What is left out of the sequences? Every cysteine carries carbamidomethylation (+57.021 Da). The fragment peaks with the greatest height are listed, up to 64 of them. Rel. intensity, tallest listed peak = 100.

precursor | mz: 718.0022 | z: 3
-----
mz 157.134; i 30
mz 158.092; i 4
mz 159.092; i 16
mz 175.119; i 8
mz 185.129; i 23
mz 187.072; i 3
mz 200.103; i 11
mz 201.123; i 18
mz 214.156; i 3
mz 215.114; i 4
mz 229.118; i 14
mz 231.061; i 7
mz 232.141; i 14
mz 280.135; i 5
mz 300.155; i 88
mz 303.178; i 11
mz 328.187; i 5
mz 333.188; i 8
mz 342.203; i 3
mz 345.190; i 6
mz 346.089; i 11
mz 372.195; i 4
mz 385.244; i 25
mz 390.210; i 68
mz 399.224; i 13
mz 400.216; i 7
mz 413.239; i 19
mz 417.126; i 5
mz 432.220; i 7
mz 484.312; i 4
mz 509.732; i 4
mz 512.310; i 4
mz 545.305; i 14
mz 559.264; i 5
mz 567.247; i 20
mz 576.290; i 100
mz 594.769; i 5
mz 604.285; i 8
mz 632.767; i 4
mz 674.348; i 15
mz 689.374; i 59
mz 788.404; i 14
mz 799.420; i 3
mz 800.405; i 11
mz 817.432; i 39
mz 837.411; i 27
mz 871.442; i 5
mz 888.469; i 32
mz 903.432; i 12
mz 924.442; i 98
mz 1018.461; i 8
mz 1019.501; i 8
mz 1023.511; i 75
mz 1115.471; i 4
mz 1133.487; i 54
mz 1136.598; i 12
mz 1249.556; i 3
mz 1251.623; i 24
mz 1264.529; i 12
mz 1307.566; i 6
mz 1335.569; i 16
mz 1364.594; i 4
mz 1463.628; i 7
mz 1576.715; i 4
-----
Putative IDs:
1. FGRENLADDDMAQLWGTGR	99%
PTMs: none
Molecular formula: C91H138N28O31S
Theoretical neutral mass: 2150.9804 Da
Precursor error: +2.1 ppm
Matched intensity: 53%
From protein: Uncharacterized protein (LtaPh_1507700, A0A640KDV4)
Organism: Leishmania tarentolae
Measured neutral mass: 2150.985 Da
Ions assigned:
y5	576.29
y4	390.21
y6	689.37
b10	1133.49
y7	817.43
y8	888.47
b10 2+	567.25
immonium W	159.09
b12	1335.57
y2	232.14
b7	788.40
b11	1264.53
b8	903.43
y7-NH3	800.41
internal DDD	346.09
internal AQ	200.10
b5	604.29
y3	333.19
y1	175.12
y9	1019.50
b9	1018.46
b13	1463.63
y7-H2O 2+	400.22
internal DD	231.06
a12	1307.57
y6 2+	345.19
y8-NH3	871.44
y5-NH3 2+	280.14
internal ADDD	417.13
y5-NH3	559.26
y1-NH3	158.09
y12	1364.59
b11 2+	632.77
b14	1576.72
b10-H2O	1115.47
b9 2+	509.73
y2-NH3	215.11
y11	1249.56
internal AD	187.07
y7-H2O	799.42
Probable second peptide in the scan: ALDIVSYELEAGR, charge 2, m/z 718.38; its peaks: b2 185.13, b3 300.16, y3 303.18, b4 413.24, y4 432.22, b5 512.31, y5 545.31, y6 674.35, y7 837.41, y8 924.44, y9 1023.51, y10 1136.60, y11 1251.62

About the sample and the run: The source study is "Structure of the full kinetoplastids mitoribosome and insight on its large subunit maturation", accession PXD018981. Species listed for the study: Leishmania tarentolae and Trypanosoma cruzi cruzi. The proteins were cleaved with trypsin. Recorded with HCD fragmentation (instrument: Q Exactive).